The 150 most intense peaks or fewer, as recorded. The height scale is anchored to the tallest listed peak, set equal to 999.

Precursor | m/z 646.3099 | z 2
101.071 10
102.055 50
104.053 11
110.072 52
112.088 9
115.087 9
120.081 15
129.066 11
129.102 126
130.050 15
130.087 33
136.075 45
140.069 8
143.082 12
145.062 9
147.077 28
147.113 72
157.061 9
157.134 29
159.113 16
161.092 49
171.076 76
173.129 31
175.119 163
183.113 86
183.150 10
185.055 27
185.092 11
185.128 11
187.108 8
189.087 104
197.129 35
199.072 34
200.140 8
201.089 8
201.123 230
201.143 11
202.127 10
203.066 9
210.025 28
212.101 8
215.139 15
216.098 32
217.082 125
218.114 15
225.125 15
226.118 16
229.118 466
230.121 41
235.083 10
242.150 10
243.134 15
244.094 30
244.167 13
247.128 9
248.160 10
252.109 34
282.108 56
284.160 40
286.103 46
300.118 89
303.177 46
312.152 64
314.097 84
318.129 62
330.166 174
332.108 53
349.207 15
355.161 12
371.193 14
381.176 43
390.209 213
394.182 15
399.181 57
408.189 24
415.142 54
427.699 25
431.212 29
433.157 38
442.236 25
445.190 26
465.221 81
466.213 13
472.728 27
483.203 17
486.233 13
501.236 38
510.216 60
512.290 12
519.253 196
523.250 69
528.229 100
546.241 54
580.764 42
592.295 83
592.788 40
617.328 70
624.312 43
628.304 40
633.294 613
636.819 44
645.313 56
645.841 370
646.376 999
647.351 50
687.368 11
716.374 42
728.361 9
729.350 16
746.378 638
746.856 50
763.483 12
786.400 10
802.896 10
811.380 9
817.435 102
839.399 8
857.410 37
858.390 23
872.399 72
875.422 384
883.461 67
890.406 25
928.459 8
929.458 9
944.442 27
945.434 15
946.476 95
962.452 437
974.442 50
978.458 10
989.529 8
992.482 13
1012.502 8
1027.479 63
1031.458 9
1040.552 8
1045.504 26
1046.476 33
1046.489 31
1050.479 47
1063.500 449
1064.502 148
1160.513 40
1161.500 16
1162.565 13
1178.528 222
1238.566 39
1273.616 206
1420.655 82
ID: LDTSELNESQR
Conf.: 99%
Monoisotopic mass: 1290.6052 Da
Error: +0.1 ppm
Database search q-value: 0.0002
Residues the ladder does not order: none
Explained peaks:
101.07 imm(Q)
102.06 imm(E)
112.09 imm(R-NH3)
161.09 internal-TS-CO
171.08 internal-TS-H2O
175.12 y1
189.09 internal-TS
199.07 internal-DT-H2O
201.12 a2
202.13 a2 M+1
215.14 internal-EL-CO
216.10 internal-SQ
217.08 internal-DT
225.13 internal-EL-H2O
229.12 b2
230.12 b2 M+1
243.13 internal-EL
244.09 internal-NE
300.12 internal-TSE-H2O
303.18 y2
312.15 b3-H2O
318.13 internal-TSE
330.17 b3
390.21 y3
431.21 internal-TSEL
433.16 internal-DTSE
472.73 y8-H2O^2
519.25 y4
523.25 y9-H2O^2
528.23 b5-H2O
546.24 b5
580.76 y10-H2O^2
633.29 y5
728.36 y6-H2O
729.35 y6-NH3
746.38 y6
857.41 y7-H2O
858.39 y7-NH3
875.42 y7
944.44 y8-H2O
945.43 y8-NH3
962.45 y8
1046.48 y9-NH3
1063.50 y9
1064.50 y9 M+1
1160.51 y10-H2O
1161.50 y10-NH3
1178.53 y10

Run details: The biological material was derived from Arabidopsis thaliana. The sample: strain: Col-0; material: root; treatment: biotin 150 µM, 1 h; extract: streptavidin pull-down of biotinylated proteins. Proteolytic enzyme: trypsin. Which instrument? Q Exactive HF. Note that fragments of known charge are reported as if singly charged.